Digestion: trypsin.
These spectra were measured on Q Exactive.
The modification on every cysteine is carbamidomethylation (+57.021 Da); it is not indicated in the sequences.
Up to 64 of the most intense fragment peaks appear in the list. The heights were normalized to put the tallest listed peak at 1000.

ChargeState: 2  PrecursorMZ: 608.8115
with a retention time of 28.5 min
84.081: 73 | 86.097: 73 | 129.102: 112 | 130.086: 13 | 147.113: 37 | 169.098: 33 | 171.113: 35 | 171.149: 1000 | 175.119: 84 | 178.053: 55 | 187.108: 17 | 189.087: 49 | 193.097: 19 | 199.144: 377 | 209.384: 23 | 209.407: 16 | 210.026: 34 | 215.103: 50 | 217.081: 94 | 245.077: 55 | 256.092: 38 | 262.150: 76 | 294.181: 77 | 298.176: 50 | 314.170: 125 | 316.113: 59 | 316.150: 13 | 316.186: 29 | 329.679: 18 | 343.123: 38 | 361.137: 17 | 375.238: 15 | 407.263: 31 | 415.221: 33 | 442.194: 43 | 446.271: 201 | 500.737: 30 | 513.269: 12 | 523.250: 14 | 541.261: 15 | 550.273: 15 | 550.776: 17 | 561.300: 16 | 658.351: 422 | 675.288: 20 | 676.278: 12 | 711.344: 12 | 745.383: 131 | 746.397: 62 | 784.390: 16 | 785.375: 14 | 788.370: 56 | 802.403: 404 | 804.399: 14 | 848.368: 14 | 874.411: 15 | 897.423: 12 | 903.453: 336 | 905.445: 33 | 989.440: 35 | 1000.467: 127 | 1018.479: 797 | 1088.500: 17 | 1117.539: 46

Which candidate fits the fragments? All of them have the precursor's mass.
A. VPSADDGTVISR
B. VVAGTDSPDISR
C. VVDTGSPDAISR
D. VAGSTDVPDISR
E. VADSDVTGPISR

(C)
For the b and y ions, the match counts are 4 for A, 6 for B, 15 for C, 5 for D and 5 for E.

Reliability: firm
Peak labels: 86.097 = Imm-L/I, 171.149 = a2+, 175.119 = y1+, 187.108 = VD-CO internal, 189.087 = DT-CO internal, 199.144 = b2+, 215.103 = VD internal, 217.081 = DT internal, 262.150 = y2+, 314.170 = b3+, 316.150 = VDT internal, 329.679 = y6++, 361.137 = DTGS internal, 375.238 = y3+, 415.221 = b4+, 446.271 = y4+, 500.737 = y10-H2O++, 541.261 = b6-H2O+, 550.273 = y11-H2O++, 550.776 = y11-H2O++ isotope, 561.300 = y5+, 658.351 = y6+, 745.383 = y7+, 784.390 = y8-H2O+, 785.375 = y8-NH3+, 802.403 = y8+, 903.453 = y9+, 1000.467 = y10-H2O+, 1018.479 = y10+, 1117.539 = y11+